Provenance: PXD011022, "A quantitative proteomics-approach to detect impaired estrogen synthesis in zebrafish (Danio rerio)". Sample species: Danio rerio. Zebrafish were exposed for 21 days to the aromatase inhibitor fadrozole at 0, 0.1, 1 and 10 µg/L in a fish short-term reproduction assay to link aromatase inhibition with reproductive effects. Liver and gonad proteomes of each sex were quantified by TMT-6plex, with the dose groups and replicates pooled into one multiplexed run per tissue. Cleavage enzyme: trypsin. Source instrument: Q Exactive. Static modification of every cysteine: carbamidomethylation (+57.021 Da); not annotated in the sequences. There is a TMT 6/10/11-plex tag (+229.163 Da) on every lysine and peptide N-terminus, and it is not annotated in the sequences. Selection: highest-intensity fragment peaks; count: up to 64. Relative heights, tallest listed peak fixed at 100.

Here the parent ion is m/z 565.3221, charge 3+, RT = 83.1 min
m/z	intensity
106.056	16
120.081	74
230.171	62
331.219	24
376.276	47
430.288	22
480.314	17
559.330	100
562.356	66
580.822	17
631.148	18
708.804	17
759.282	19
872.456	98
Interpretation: TVEPTDLFWK (confident, 99%)
Molecular formula: C75[13C]8H126N14[15N]2O21; Precursor error: -2.8 ppm; Protein match: Methanethiol oxidase (selenbp1, Q6PHD9); Position in protein: 121-130; Species: Danio rerio; Order not fixed by the main ion series: P4-D6, L7-F8
Annotation:
Imm-F: 120.081
intact tag: 230.171
b1: 331.219
y1: 376.276
b2: 430.288
b3: 559.330
y2: 562.356
b6: 872.456